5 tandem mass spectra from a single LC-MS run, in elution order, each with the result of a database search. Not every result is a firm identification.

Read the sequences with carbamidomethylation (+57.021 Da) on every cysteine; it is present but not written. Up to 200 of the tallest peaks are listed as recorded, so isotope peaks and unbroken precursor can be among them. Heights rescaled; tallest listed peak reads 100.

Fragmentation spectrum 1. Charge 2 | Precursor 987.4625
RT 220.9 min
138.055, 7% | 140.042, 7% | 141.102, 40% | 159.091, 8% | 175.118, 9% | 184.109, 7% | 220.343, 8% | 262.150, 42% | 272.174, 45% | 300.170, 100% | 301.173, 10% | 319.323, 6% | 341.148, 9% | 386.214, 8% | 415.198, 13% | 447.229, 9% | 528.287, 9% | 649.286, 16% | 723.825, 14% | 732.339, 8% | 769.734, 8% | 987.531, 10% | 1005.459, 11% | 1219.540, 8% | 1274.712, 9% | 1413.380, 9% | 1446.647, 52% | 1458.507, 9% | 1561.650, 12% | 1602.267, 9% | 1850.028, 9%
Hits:
#1 IWLDPNETNEISNAN[Deamidated]SR [55%]
#2 IWLDPNETNEISN[Deamidated]ANSR [35%]
Positional isomers that this scan does not fully resolve.
What each peak is under the best match: imm. W = 159.091 | y1 = 175.118 | y2 = 262.150 | a2 = 272.174 | b2 = 300.170 | b2 isotope = 301.173 | internal-WLD = 415.198 | b4 = 528.287 | y6 = 649.286 | y13++ = 723.825 | y9 = 1005.459 | y13 = 1446.647 | y14 = 1561.650

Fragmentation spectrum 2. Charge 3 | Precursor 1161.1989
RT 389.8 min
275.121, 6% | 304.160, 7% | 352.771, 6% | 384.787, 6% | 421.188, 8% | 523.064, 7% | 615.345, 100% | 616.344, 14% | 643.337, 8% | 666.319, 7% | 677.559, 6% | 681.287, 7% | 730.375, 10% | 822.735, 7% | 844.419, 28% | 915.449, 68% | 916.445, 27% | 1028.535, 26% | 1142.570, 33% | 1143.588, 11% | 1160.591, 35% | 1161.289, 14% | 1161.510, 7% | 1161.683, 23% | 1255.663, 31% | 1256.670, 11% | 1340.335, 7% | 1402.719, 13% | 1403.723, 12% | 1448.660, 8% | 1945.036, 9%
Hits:
#1 FFKQDFEEN[Deamidated]GSM[Oxidation]DNVCLFLNLANDPTIER picked at isotope +1 [60%]
#2 FFKQDFEENGSM[Oxidation]DNVCLFLNLANDPTIER picked at isotope +2 [15%]
#3 FFKQDFEENGSM[Oxidation]DN[Deamidated]VCLFLNLANDPTIER picked at isotope +1 [15%]
Deamidation and a 13C precursor both add about 1 Da.
What each peak is under the best match: y2 = 304.160 | internal-CLF = 421.188 | y5 = 615.345 | y5 isotope = 616.344 | b5 = 666.319 | y6 = 730.375 | y7 = 844.419 | y8 = 915.449 | y8 isotope = 916.445 | y9 = 1028.535 | y10 = 1142.570 | y11 = 1255.663 | y11 isotope = 1256.670 | y12 = 1402.719 | y12 isotope = 1403.723

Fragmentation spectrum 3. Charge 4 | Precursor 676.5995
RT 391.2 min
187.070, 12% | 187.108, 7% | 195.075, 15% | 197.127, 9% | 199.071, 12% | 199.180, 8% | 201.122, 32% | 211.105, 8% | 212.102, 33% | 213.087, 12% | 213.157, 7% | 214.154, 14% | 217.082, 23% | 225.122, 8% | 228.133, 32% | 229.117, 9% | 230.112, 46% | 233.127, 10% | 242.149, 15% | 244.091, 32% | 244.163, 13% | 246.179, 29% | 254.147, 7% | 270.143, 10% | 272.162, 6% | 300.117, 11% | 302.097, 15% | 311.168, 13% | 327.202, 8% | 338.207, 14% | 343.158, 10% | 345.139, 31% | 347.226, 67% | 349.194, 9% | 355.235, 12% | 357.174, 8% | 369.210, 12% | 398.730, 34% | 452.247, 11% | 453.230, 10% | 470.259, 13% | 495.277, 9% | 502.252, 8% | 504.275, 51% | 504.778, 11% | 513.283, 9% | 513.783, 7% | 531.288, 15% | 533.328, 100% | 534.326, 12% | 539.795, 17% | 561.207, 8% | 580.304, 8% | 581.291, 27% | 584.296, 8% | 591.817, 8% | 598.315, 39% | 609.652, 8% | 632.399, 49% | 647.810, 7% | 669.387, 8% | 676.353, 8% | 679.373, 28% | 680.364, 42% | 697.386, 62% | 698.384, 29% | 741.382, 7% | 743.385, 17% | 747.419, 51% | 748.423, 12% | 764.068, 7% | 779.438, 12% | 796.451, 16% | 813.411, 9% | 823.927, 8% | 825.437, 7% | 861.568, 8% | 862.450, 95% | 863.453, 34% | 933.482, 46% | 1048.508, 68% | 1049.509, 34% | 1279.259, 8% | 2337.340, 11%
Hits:
#1 QLIDQVVQTALSETQDADDVSVTVK picked at isotope +1 [99%]
What each peak is: internal-DA = 187.070 | internal-VS = 187.108 | internal-SE-H2O = 199.071 | internal-LS = 201.122 | internal-QT-H2O = 212.102 | a2 = 214.154 | internal-SE = 217.082 | b2-NH3 = 225.122 | internal-QV = 228.133 | internal-ID = 229.117 | internal-QT = 230.112 | b2 = 242.149 | internal-DQ = 244.091 | y2 = 246.179 | internal-DAD = 302.097 | internal-QVV = 327.202 | b3-NH3 = 338.207 | internal-DQV = 343.158 | internal-TQD = 345.139 | y3 = 347.226 | b3 = 355.235 | internal-IDQ = 357.174 | b4-H2O = 452.247 | b4-NH3 = 453.230 | b4 = 470.259 | y5 = 533.328 | b5-H2O = 580.304 | b5-NH3 = 581.291 | b5 = 598.315 | y6 = 632.399 | a6 = 669.387 | b6-H2O = 679.373 | b6-NH3 = 680.364 | b6 = 697.386 | b6 isotope = 698.384 | y7 = 747.419 | y7 isotope = 748.423 | b7 = 796.451 | y8 = 862.450 | y8 isotope = 863.453 | y9 = 933.482 | y10 = 1048.508 | y10 isotope = 1049.509

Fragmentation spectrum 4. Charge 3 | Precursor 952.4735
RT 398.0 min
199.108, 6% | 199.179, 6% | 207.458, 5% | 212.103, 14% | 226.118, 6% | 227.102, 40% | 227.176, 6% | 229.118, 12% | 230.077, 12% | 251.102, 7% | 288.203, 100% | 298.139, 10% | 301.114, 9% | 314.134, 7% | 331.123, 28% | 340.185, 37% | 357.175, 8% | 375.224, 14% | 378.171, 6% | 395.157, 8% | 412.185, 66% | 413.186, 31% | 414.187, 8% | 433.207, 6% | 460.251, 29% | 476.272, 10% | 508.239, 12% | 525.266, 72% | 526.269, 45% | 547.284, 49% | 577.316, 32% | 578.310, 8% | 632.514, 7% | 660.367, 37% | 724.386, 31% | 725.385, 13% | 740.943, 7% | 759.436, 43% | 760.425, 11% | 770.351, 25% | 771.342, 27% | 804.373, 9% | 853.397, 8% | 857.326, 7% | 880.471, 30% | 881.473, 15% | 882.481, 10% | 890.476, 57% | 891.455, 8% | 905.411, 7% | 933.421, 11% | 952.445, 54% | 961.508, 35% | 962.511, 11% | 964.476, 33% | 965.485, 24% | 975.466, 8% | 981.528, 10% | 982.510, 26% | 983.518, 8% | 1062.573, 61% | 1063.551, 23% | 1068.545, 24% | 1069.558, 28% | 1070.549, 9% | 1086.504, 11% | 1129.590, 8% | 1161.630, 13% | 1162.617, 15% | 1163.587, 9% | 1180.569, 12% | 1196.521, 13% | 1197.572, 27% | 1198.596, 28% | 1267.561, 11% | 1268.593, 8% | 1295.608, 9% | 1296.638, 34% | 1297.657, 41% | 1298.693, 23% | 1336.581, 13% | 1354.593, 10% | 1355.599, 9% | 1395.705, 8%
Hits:
#1 NDANPETHAFVASPELVTAMVISGDLR picked at isotope +1 [99%]
What each peak is: b2 = 230.077 | y2 = 288.203 | b3 = 301.114 | internal-SPE = 314.134 | internal-PEL = 340.185 | internal-ANPE = 412.185 | internal-ANPE isotope = 413.186 | internal-ANPE 2nd isotope = 414.187 | y4 = 460.251 | y5 = 547.284 | y6 = 660.367 | y7 = 759.436 | y8 = 890.476 | y9 = 961.508 | y9 isotope = 962.511 | y11 = 1161.630 | y22-NH3++ = 1163.587 | b12 = 1267.561 | b13-H2O = 1336.581 | b13 = 1354.593 | b13 isotope = 1355.599

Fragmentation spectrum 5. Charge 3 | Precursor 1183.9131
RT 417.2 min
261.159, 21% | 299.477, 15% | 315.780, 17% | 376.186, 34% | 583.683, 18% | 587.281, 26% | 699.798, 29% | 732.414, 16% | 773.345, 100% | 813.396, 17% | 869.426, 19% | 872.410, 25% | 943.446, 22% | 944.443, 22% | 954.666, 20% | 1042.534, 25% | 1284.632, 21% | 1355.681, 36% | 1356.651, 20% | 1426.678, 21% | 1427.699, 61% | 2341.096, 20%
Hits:
#1 IFDIDYNEMQEILLASNLAANQVAVADNYYK picked at isotope +1 [80%]
#2 IFDIDYNEMQEILLASNLAAN[Deamidated]QVAVADNYYK [5%]
#3 other [15%]
Deamidation and a 13C precursor both add about 1 Da.
What each peak is under the best match: b2 = 261.159 | b3 = 376.186 | y4 = 587.281 | y6 = 773.345 | y7 = 872.410 | y8 = 943.446 | y8 isotope = 944.443 | y9 = 1042.534 | y11 = 1284.632 | y12 = 1355.681 | y13 = 1426.678

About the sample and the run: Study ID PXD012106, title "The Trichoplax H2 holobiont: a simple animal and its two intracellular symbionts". The sample comes from Trichoplax sp. H2. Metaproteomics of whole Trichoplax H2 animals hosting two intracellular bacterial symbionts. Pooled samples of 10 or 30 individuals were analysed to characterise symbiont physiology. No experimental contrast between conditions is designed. The sample: material: whole animals. The proteins underwent trypsin digestion. The spectra come from Q Exactive, and fragmentation was by HCD.